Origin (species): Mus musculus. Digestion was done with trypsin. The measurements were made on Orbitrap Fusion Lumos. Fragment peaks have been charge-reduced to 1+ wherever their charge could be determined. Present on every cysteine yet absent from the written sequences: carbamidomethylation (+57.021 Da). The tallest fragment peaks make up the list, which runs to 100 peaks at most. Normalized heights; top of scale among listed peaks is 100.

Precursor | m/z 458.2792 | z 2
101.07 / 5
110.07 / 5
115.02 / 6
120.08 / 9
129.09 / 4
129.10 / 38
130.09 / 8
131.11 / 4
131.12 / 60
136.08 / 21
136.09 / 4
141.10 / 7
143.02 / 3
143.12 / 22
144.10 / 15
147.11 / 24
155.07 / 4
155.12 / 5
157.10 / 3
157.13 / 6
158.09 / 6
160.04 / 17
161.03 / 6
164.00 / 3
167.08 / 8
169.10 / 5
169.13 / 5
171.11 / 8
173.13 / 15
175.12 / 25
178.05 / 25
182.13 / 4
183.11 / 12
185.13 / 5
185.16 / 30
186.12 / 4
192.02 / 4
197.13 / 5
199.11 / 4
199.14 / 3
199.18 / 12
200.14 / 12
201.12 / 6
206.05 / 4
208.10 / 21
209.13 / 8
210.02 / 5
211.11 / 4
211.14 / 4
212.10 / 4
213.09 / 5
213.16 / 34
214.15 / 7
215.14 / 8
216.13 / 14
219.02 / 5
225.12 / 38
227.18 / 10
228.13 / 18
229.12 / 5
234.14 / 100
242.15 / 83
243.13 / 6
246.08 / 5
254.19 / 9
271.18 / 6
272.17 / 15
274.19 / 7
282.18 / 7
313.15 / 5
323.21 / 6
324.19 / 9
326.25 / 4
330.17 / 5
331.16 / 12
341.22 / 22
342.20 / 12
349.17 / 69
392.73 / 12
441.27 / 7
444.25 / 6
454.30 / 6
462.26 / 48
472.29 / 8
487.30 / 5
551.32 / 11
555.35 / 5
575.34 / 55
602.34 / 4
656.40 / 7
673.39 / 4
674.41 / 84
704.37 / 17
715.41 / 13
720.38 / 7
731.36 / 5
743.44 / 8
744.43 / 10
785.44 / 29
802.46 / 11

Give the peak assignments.
imm(Q) = 101.07, y1-H2O+ = 129.10, y1-NH3+ = 130.09, y1+ = 147.11, int. VL-CO = 185.16, int. LI-CO = 199.18, int. QV-CO = 200.14, int. ID-CO = 201.12, int. VL = 213.16, a2+ = 214.15, y2-H2O+ = 216.13, b2-NH3+ = 225.12, int. LI = 227.18, int. QV = 228.13, int. ID = 229.12, y2+ = 234.14, b2+ = 242.15, b3-H2O+ = 323.21, b3-NH3+ = 324.19, int. VLI = 326.25, y3-H2O+ = 331.16, b3+ = 341.22, int. LID = 342.20, y3+ = 349.17, y7-H2O++ = 392.73, int. VLID = 441.27, y4-H2O+ = 444.25, b4+ = 454.30, y4+ = 462.26, y5+ = 575.34, y6-H2O+ = 656.40, y6+ = 674.41, y7-NH3+ = 785.44, y7+ = 802.46

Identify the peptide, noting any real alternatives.
1) LQVLIDSK: very strong, 99%

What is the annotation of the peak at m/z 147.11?
Ion: y1+. m/z: 147.11. Corresponds to the last residue (K), charge 1+.